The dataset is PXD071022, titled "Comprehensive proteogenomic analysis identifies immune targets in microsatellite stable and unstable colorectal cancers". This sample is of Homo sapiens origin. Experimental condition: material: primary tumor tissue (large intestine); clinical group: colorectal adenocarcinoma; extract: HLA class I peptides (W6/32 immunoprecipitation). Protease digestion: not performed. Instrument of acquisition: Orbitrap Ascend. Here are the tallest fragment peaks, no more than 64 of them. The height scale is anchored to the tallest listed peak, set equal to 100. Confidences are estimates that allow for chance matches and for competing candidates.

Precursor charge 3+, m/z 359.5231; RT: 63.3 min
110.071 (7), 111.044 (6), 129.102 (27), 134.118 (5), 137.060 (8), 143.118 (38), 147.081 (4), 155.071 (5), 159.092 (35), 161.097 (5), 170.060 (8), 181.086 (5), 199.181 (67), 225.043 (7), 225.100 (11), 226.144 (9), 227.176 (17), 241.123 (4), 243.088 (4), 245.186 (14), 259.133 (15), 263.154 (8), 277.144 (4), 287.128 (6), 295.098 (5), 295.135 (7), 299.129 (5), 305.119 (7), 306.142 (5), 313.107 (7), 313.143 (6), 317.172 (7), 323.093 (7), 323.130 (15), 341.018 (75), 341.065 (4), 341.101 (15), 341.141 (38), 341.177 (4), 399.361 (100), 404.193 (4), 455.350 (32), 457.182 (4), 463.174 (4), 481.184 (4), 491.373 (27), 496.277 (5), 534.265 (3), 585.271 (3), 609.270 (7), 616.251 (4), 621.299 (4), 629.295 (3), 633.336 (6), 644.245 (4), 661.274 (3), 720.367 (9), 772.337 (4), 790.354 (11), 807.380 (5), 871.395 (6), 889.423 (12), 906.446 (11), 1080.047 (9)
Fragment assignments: 496.277 is y4; 633.336 is y5 +H; 317.172 is y5^2; 720.367 is y6 +S; 906.446 is y7 +W; 889.423 is y7-NH3; 143.118 is a2; 110.071 is imm. H; 159.092 is imm. W
Interpretation: GLWSHSYKV
Confidence in the match: 0.98
Close rivals: n/a
Modifications: none | Chemical formula: C51H73N13O13 | Theoretical neutral mass: 1075.5451 Da | Mass error: +2.2 ppm | Intensity explained: 16% | Organism: Homo sapiens | Precursor neutral mass: 1075.547 Da | Order not shown by the fragments: G1-L2, S6-V9